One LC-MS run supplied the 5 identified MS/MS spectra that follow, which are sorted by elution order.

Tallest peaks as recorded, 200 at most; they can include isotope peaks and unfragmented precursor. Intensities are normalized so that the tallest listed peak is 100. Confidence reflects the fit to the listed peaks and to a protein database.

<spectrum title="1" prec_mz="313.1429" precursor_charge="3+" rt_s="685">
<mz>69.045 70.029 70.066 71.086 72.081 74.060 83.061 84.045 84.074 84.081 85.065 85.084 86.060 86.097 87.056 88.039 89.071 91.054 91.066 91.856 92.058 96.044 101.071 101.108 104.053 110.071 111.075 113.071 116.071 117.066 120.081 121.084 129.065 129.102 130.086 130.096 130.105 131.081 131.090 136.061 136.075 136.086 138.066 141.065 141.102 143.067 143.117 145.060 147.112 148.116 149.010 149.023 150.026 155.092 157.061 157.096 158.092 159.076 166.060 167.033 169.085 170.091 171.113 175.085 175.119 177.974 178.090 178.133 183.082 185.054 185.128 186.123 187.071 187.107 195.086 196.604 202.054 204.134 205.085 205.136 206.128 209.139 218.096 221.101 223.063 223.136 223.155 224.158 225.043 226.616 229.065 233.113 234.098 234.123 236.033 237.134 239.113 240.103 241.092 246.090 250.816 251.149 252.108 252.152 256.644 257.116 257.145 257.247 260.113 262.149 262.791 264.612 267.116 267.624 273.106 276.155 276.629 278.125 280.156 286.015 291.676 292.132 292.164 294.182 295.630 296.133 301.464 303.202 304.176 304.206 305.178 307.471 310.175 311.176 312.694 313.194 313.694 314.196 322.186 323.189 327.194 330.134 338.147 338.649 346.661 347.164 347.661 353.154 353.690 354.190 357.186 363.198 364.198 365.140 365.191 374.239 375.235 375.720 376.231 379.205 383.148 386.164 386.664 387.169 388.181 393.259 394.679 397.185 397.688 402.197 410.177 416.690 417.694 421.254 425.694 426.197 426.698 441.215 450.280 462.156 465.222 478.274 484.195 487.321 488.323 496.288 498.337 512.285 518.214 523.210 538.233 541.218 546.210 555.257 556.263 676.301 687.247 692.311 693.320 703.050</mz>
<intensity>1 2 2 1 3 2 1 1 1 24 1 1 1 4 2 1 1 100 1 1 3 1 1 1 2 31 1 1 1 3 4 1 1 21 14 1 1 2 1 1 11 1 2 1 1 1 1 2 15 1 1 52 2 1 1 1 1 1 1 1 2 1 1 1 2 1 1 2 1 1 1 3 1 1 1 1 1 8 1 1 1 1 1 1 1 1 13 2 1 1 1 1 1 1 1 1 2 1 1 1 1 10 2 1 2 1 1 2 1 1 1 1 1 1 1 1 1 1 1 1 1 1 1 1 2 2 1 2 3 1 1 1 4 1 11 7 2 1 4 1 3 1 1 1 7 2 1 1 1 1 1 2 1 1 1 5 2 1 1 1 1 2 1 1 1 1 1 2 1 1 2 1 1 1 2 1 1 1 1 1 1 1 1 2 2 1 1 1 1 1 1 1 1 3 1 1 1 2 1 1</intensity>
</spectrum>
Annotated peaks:
y1 +K: 147.112
y1++: 74.060
y2 +Y: 310.175
y3 +M: 441.215
y4 +N: 555.257
y5 +H: 692.311
y5++: 346.661
y6++ +T: 397.185
y7++ +G: 425.694
b2 +SG: 145.060
y1-H2O: 129.102
y1-NH3: 130.086
y2-H2O: 292.164
y4-NH3: 538.233
y5-NH3++: 338.147
y6-H2O++: 388.181
y7-H2O++: 416.690
b4-H2O++: 183.082
b5-H2O++: 240.103
a2: 117.066
precursor-NH3+++: 307.471
int GTH-H2O: 278.125
int GTH: 296.133
int THN: 353.154
int HNM: 383.148
int GTHN: 410.177
int THNM: 484.195
int HNMY: 546.210
immonium K-NH3: 84.081
immonium N: 87.056
immonium K: 101.108
immonium M: 104.053
immonium H: 110.071
immonium Y: 136.075
immonium K-NH3 isotope: 85.084
immonium H isotope: 111.075
y1-H2O isotope: 130.105
y1 isotope: 148.116
y2 isotope: 311.176
y5++ isotope: 347.164
y6++ isotope: 397.688
y7++ isotope: 426.197
y7++ 2nd isotope: 426.698
y4 isotope: 556.263
y5 isotope: 693.320
Proposed peptide: SGTHNMYK
Match probability: 0.99
Calculated mass: 936.4124 Da | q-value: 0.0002 | Measured neutral mass: 936.407 Da

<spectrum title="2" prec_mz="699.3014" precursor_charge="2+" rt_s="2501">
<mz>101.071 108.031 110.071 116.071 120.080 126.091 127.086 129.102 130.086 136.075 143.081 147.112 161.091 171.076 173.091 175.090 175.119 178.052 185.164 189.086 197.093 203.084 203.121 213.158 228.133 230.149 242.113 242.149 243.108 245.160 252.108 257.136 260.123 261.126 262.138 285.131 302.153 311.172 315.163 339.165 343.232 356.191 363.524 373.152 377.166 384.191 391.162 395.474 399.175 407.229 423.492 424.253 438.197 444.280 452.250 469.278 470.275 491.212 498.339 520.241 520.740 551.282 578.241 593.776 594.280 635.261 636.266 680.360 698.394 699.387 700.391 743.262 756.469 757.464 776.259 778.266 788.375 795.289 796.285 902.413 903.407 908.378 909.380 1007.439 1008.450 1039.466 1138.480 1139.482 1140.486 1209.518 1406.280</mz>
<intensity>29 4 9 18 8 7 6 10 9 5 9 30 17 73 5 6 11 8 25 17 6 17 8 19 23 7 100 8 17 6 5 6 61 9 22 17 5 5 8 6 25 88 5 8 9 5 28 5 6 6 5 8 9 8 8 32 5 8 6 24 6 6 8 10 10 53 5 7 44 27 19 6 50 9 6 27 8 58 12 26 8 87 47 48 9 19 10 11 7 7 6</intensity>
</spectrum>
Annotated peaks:
y1 +K: 147.112
y2 +D: 262.138
y3 +D: 377.166
y4 +N: 491.212
y5 +S: 578.241
y6 +G: 635.261
y7 +C[Carbamidomethyl]: 795.289
y8 +L: 908.378
y9 +V: 1007.439
y10 +M: 1138.480
y11 +A: 1209.518
b2 +ST: 189.086
b3 +A: 260.123
b4 +M: 391.162
y1-H2O: 129.102
y1-NH3: 130.086
y7-NH3: 778.266
b2-H2O: 171.076
b3-H2O: 242.113
b4-H2O: 373.152
a2: 161.091
int TA: 173.091
int AM-CO: 175.090
int VL-CO: 185.164
int AM: 203.084
int VL: 213.158
int AMV: 302.153
b3 isotope: 261.126
y6 isotope: 636.266
y7 isotope: 796.285
y8 isotope: 909.380
y9 isotope: 1008.450
y10 isotope: 1139.482
y10 2nd isotope: 1140.486
Proposed peptide: STAMVLC[Carbamidomethyl]GSNDDK
Match probability: 0.99
Calculated mass: 1396.5963 Da | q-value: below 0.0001 | Measured neutral mass: 1396.588 Da

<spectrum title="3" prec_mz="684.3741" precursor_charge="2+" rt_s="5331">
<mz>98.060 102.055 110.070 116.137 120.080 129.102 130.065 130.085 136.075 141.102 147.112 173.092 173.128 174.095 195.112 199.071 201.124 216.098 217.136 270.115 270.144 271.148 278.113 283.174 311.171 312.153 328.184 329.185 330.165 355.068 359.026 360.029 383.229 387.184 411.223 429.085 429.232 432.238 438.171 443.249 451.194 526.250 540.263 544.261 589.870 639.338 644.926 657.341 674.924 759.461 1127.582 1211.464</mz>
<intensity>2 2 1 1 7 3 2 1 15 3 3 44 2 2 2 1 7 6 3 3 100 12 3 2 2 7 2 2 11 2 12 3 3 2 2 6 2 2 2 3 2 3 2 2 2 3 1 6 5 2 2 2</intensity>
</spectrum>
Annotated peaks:
y2 +PG: 173.092
y3 +P: 270.144
y4 +L: 383.229
b2 +IS: 201.124
b3 +E: 330.165
b4 +I: 443.249
b6 +VD: 657.341
b3-H2O: 312.153
b6-H2O: 639.338
a2: 173.128
int PP: 195.112
int SQ: 216.098
int IVD: 328.184
int SEIV: 429.232
immonium E: 102.055
y2 isotope: 174.095
y3 isotope: 271.148
Proposed peptide: ISEIVDISQLPPG
Match probability: 0.99
Calculated mass: 1366.7344 Da | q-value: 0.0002 | Measured neutral mass: 1366.734 Da

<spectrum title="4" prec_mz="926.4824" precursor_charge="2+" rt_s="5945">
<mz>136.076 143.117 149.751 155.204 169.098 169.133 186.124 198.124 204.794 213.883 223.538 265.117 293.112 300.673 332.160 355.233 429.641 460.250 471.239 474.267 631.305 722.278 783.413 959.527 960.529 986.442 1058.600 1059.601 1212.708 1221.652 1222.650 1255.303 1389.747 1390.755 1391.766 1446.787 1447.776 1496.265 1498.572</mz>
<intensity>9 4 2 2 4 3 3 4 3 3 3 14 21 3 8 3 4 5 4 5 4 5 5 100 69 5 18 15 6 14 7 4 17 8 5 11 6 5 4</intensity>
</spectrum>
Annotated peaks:
y4: 474.267
y8: 959.527
y9 +V: 1058.600
y10 +Y: 1221.652
y12 +PA: 1389.747
y13 +G: 1446.787
b2 +YE: 293.112
b6: 631.305
a2: 265.117
int PA: 169.098
int PAY: 332.160
immonium Y: 136.076
y8 isotope: 960.529
y9 isotope: 1059.601
y10 isotope: 1222.650
y12 isotope: 1390.755
y12 2nd isotope: 1391.766
Proposed peptide: YELGPAYVPQLFTPTR
Match probability: 0.90
Calculated mass: 1850.9567 Da | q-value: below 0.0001 | Measured neutral mass: 1850.950 Da

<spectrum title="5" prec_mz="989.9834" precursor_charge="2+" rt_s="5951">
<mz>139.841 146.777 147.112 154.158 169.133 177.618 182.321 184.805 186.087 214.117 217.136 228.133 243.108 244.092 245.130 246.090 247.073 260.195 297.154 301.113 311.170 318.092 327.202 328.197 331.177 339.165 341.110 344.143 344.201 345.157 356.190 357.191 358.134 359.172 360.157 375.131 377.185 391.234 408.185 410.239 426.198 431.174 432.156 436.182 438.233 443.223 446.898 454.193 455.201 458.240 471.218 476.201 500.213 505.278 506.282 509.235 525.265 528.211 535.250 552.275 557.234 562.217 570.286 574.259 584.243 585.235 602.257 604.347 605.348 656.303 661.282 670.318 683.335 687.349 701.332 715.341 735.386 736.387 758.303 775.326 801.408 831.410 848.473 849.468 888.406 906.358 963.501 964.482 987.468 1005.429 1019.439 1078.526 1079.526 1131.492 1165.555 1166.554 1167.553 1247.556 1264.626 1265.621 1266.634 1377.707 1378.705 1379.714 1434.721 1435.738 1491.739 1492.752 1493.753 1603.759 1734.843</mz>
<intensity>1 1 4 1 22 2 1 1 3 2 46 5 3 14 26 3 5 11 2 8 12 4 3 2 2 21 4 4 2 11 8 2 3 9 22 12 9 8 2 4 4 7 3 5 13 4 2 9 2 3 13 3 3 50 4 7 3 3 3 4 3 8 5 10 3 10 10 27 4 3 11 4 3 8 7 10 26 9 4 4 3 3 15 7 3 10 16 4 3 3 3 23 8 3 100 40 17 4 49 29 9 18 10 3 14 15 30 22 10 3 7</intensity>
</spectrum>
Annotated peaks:
y1 +K: 147.112
y2 +I: 260.195
y3 +M: 391.234
y4 +N: 505.278
y5 +V: 604.347
y6 +M: 735.386
y7 +I: 848.473
y8 +D: 963.501
y9 +D: 1078.526
y10 +S: 1165.555
y11 +V: 1264.626
y12 +L: 1377.707
y13 +G: 1434.721
y14 +G: 1491.739
y16 +DQ: 1734.843
b2 +IM: 245.130
b3 +D: 360.157
b6 +QGG: 602.257
b7 +L: 715.341
b11: 1131.492
y15-H2O++: 801.408
b5-NH3: 528.211
b6-H2O: 584.243
b6-NH3: 585.235
a2: 217.136
a6: 574.259
a7: 687.349
int QG: 186.087
int VN: 214.117
int GGL: 228.133
int QGG: 243.108
int DQ: 244.092
int NM: 246.090
int MD: 247.073
int DQG: 301.113
int SDD: 318.092
int GGLV: 327.202
int DDI: 344.143
int IMV: 344.201
int MVN: 345.157
int QGGL: 356.190
int DQGG: 358.134
int NMI: 359.172
int MDQ: 375.131
int SDDI: 431.174
int MDQG: 432.156
int IMVN: 458.240
int MVNM: 476.201
int QGGL isotope: 357.191
y4 isotope: 506.282
y5 isotope: 605.348
y6 isotope: 736.387
y9 isotope: 1079.526
y10 isotope: 1166.554
y10 2nd isotope: 1167.553
y11 isotope: 1265.621
y11 2nd isotope: 1266.634
y12 isotope: 1378.705
y12 2nd isotope: 1379.714
y14 isotope: 1492.752
y14 2nd isotope: 1493.753
Proposed peptide: IMDQGGLVSDDIMVNMIK
Match probability: 0.99
Calculated mass: 1977.9574 Da | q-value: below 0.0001 | Measured neutral mass: 1977.952 Da

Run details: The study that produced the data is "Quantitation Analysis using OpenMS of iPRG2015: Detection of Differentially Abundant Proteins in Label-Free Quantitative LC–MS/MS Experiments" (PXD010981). The sample derives from Saccharomyces cerevisiae. The sample: strain: S288c (ATCC 204508); material: tryptic digest of whole cells with spiked-in protein digests; spike-in mixture: sample 1. The protease used was trypsin. Instrument = Q Exactive; fragmentation = HCD.